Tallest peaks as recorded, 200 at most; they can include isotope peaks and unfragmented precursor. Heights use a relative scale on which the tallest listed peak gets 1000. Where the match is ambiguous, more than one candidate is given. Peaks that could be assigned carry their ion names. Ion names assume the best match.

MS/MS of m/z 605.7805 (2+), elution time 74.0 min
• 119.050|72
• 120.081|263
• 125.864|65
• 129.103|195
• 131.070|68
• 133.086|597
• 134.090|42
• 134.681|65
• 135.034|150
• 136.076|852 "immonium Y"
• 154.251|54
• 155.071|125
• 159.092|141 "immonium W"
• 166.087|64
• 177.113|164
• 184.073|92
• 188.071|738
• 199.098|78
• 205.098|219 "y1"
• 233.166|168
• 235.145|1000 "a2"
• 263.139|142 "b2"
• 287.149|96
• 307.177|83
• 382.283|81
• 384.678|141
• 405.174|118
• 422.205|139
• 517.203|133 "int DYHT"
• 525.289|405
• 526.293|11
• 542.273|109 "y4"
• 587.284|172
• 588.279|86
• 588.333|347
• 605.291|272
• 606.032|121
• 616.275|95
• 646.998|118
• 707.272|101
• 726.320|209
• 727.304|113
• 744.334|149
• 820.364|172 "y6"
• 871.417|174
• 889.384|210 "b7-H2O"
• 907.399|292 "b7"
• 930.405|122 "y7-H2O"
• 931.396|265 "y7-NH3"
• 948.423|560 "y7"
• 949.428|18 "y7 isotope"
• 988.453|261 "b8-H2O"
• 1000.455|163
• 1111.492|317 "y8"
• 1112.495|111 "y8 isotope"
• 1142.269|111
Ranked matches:
1. VYQDYHTVW, probability 99%
Modified residues: none
Molecular formula: C58H75N13O16
Calculated mass: 1209.5455 Da
Bond coverage: 6 of 8
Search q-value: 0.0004
Measured neutral mass: 1209.546 Da

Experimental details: Sample from Homo sapiens. The sample: material: primary tumor tissue (colon); clinical group: mucinous adenocarcinoma; extract: HLA class I peptides (W6/32 immunoprecipitation). Was there a digestion step? No, the peptides were measured without protease treatment. Analysis was carried out on Orbitrap Ascend.